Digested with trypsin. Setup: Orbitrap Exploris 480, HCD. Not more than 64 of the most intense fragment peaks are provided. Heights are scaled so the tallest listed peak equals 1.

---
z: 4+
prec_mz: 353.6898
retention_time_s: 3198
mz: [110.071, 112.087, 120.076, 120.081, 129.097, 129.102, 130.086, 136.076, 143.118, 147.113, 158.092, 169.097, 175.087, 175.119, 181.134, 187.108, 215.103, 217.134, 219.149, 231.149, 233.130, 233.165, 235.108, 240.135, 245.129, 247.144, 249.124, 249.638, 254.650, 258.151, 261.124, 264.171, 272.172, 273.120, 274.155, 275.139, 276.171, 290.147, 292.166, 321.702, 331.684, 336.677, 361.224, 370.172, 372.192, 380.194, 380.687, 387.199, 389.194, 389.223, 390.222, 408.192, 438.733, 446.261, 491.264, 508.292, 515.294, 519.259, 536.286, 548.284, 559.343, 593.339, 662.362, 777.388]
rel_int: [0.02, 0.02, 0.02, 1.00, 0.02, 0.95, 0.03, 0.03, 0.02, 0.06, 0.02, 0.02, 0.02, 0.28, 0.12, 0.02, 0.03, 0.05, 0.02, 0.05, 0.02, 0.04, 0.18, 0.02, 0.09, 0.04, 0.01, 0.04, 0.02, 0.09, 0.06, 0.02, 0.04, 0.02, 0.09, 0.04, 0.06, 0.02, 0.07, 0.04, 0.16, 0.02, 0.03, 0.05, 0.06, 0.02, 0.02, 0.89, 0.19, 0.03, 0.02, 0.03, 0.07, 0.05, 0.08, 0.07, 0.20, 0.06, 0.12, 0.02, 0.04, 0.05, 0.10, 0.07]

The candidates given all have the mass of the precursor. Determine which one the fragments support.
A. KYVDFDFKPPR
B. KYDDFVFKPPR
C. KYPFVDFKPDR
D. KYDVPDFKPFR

KYPFVDFKPDR, listed as C.

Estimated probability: 99%
Peaks accounted for: immonium R-NH3 = 112.087, immonium F = 120.081, immonium Y = 136.076, y1-NH3 = 158.092, y1 = 175.119, int. VD-CO = 187.108, int. VD = 215.103, int. PF-CO = 217.134, int. FV-CO = 219.149, int. YP-CO = 233.130, int. PF = 245.129, int. FV = 247.144, y4-NH3++ = 249.638, y4++ = 258.151, int. YP = 261.124, a2 = 264.171, y2-NH3 = 273.120, b2-H2O = 274.155, b2-NH3 = 275.139, int. FK = 276.171, y2 = 290.147, b2 = 292.166, y5++ = 331.684, a3 = 361.224, y3-NH3 = 370.172, b3-NH3 = 372.192, y6-H2O++ = 380.194, y6-NH3++ = 380.687, y3 = 387.199, y6++ = 389.194, int. YPF = 408.192, y7++ = 438.733, a4 = 508.292, y4 = 515.294, b4-NH3 = 519.259, b4 = 536.286, y5 = 662.362, y6 = 777.388